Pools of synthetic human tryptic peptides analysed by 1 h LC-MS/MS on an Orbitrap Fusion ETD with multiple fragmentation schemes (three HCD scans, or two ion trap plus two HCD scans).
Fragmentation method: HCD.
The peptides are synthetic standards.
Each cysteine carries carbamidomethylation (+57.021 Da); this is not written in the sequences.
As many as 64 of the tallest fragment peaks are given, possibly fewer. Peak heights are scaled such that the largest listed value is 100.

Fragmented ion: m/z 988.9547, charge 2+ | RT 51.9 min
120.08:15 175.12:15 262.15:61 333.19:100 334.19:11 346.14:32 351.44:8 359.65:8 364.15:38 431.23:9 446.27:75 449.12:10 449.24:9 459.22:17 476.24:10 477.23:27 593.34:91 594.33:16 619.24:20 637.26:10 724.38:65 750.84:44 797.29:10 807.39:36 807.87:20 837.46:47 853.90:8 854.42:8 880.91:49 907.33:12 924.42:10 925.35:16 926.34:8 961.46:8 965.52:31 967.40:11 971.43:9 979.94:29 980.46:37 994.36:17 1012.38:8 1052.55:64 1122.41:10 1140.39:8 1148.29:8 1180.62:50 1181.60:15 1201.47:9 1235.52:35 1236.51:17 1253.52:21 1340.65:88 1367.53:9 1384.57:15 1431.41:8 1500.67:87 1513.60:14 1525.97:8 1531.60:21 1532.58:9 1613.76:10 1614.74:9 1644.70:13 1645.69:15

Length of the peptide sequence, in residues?
16 residues in total.

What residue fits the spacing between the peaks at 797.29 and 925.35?
The two peaks differ by 128.06; this matches glutamine (Q), residue mass 128.06.

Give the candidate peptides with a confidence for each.
ESFLCCQSQLMFLASR
Match probability: 99%

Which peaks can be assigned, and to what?
imm F at 120.08, y1 at 175.12, y2 at 262.15, y3 at 333.19, b3-H2O at 346.14, b3 at 364.15, y4 at 446.27, CCQ internal at 449.12, a4 at 449.24, b4-H2O at 459.22, b4 at 477.23, y5 at 593.34, b5 at 637.26, y6 at 724.38, y12^2 at 750.84, b6 at 797.29, y13^2 at 807.39, y7 at 837.46, y14^2 at 880.91, b7-H2O at 907.33, y15^2 at 924.42, b7 at 925.35, y8 at 965.52, precursor-H2O^2 at 979.94, precursor-NH3^2 at 980.46, b8-H2O at 994.36, b8 at 1012.38, y9 at 1052.55, b9-H2O at 1122.41, y10 at 1180.62, b10-H2O at 1235.52, b10-NH3 at 1236.51, b10 at 1253.52, y11 at 1340.65, b11-NH3 at 1367.53, b11 at 1384.57, y12 at 1500.67, b12-H2O at 1513.60, y13 at 1613.76, b13 at 1644.70, b13+i at 1645.69